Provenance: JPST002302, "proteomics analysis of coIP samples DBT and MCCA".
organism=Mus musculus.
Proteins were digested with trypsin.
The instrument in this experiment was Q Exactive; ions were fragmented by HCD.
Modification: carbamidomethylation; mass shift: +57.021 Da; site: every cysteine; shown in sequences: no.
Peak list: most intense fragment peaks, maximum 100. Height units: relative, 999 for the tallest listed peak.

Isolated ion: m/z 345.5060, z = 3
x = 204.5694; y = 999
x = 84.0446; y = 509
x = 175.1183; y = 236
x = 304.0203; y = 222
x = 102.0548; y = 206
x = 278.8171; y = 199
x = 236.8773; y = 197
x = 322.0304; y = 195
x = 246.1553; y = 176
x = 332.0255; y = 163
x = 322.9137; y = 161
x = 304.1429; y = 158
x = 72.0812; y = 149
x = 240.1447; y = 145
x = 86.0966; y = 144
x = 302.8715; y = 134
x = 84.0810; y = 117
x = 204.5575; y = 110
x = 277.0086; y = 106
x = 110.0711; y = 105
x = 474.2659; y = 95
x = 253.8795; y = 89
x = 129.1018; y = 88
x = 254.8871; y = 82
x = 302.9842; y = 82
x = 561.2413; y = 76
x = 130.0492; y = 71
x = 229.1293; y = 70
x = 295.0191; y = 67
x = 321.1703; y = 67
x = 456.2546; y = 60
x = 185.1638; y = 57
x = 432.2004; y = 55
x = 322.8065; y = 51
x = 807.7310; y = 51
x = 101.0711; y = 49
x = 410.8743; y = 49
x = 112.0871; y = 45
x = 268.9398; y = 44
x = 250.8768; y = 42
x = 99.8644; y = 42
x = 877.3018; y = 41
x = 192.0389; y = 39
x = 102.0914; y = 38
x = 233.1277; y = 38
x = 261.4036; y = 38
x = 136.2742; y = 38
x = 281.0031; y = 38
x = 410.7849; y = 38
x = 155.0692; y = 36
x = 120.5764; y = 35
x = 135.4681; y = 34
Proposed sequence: RM[+15.9949]QEEVAR (99%)
Calculated monoisotopic mass: 1033.4975 Da; Precursor mass error: -1.3 ppm; Matched intensity: 33%; Bond coverage: 5 of 7; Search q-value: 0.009; Source protein: Plectin (Plec, Q9QXS1); Protein positions: 1541-1548
Assigned peaks: {"72.0812": "imm(V)", "84.0446": "imm(E-H2O)", "101.0711": "imm(Q)", "102.0548": "imm(E)", "112.0871": "imm(R-NH3)", "175.1183": "y1+", "229.1293": "y2-NH3+", "240.1447": "b2-CH4SO+", "246.1553": "y2+", "304.1429": "b2+", "432.2004": "b3+", "456.2546": "y4-H2O+", "474.2659": "y4+", "561.2413": "b4+"}